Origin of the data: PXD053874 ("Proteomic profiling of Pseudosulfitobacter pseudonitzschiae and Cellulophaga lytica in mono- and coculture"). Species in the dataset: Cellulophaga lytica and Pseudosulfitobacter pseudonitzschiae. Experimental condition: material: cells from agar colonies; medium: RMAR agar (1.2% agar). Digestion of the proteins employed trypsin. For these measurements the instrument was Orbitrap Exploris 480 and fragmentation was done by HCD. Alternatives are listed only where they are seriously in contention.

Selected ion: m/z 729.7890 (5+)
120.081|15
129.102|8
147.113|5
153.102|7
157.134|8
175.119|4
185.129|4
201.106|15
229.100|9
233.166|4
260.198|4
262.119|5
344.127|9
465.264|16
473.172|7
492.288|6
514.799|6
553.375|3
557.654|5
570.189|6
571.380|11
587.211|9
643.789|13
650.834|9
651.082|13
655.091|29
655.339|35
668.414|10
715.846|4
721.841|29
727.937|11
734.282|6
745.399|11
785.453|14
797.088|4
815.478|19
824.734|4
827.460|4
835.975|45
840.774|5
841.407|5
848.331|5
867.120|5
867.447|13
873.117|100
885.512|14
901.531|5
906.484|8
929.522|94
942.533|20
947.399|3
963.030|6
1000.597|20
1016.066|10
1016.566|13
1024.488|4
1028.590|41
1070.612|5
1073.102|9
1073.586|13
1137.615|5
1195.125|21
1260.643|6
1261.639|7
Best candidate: ALIRVDFNVPMDENFNVTDTNRIEAAKPTIIK, 0.99
Calculated monoisotopic mass: 3643.9032 Da; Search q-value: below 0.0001; Neutral mass: 3643.909 Da; Order taken from the database: A1-L2, I3-D6, E13-N14, T20-K27, P28-I30
Marked peaks: 147.113: y1; 260.198: y2; 571.380: y5; 727.937: y13++; 785.453: y14++; 835.975: y15++; 557.654: y15+++; 885.512: y16++; 942.533: y17++; 1016.066: y18++; 1137.615: y20++; 1195.125: y21++; 797.088: y21+++; 1260.643: y22++; 873.117: y23+++; 185.129: b2; 668.414: b6; 815.478: b7; 929.522: b8; 465.264: b8++; 1028.590: b9; 514.799: b9++; 129.102: y1-H2O; 827.460: y15-NH3++; 157.134: a2; 901.531: a8; 1000.597: a9; 201.106: int. PM-CO; 229.100: int. PM; 262.119: int. FN; 344.127: int. PMD; 473.172: int. PMDE; 587.211: int. PMDEN; 734.282: int. PMDENF; 120.081: imm(F); 1016.566: y18++ isotope